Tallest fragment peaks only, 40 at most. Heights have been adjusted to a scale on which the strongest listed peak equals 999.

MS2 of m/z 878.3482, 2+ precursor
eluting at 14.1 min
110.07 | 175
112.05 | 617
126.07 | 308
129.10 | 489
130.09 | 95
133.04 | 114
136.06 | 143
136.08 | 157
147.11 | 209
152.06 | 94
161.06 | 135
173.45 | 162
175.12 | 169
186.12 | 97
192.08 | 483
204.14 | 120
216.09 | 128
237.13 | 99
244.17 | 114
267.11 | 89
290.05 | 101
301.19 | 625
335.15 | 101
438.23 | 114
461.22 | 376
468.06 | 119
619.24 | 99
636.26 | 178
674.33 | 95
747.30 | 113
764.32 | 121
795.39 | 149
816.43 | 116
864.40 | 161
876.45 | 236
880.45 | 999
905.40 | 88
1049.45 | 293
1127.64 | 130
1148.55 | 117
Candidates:
* LDC[Carbamidomethyl]TGC[Carbamidomethyl]GSC[Carbamidomethyl]ANVC[Carbamidomethyl]PGK	fairly confident, 90%
Mods: carbamidomethylation on C3, carbamidomethylation on C6, carbamidomethylation on C9 and carbamidomethylation on C13; Monoisotopic mass: 1754.6844 Da; Explained intensity: 31%; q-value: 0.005; Peptide ends: one end was not made by the enzyme; Order not shown by the fragments: L1-C6, G7-S8, C9-A10, N11-V12
Peak annotations: 129.10 y1-H2O, 130.09 y1-NH3, 133.04 immonium C(cam), 147.11 y1, 186.12 y2-H2O, 204.14 y2, 301.19 y3, 461.22 y4, 674.33 y6, 905.40 y8, 1049.45 y10

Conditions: The sample: organism: mouse cecal microbiota; treatment: 100% U-13C glucose labelling; medium: deoxygenated M9 medium with 0.3 g/L sodium thioglycolate; setting: anaerobic incubation. The protease used was trypsin. MS2 spectra: HCD, acquired on Orbitrap Fusion Lumos.